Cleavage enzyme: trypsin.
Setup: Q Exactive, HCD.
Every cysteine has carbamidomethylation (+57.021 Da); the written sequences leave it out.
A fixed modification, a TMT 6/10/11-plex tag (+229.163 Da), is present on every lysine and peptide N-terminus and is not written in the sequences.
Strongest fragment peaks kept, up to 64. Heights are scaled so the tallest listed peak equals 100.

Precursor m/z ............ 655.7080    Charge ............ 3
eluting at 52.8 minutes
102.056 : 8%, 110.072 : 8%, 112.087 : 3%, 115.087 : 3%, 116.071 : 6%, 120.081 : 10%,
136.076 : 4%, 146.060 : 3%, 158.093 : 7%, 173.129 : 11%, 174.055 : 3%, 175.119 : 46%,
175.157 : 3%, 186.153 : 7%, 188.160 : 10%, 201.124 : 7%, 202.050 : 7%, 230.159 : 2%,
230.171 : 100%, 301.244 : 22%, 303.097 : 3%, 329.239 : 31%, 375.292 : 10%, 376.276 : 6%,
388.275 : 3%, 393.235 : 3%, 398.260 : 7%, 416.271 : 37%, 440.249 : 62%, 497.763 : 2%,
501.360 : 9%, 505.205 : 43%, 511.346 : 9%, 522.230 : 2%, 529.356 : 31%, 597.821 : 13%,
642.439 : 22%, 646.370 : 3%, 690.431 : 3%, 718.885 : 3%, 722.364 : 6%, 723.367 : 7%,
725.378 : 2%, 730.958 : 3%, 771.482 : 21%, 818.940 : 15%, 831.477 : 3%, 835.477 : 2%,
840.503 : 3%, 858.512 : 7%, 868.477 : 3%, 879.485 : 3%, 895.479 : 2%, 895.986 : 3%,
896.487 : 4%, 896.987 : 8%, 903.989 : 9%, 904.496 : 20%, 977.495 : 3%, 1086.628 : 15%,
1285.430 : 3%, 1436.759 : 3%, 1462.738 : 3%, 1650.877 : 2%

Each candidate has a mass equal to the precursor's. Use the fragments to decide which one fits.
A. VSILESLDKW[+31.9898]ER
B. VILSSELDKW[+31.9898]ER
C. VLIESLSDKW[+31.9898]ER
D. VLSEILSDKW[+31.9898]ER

Candidate A. How many b and y ions does each candidate match? 17 for A, 12 for B, 12 for C and 15 for D.

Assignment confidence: 90%
What each peak is: 175.119: y1 +R, 522.230: y3 +W[+31.9898]E, 879.485: y4 +K, 440.249: y4++, 497.763: y5++ +D, 597.821: y7++ +SL, 1436.759: y9 +LE, 718.885: y9++, 818.940: y11++ +SI, 329.239: b1 +V, 416.271: b2 +S, 529.356: b3 +I, 642.439: b4 +L, 771.482: b5 +E, 858.512: b6 +S, 1086.628: b8 +LD, 831.477: b10++ +KW[+31.9898], 158.093: y1-NH3, 505.205: y3-NH3, 977.495: y5-NH3, 398.260: b2-H2O, 511.346: b3-H2O, 840.503: b6-H2O, 301.244: a1, 388.275: a2, 501.360: a3, 173.129: internal SI-CO, 201.124: internal SI, 102.056: imm. E, 112.087: imm. R-NH3, 230.171: whole tag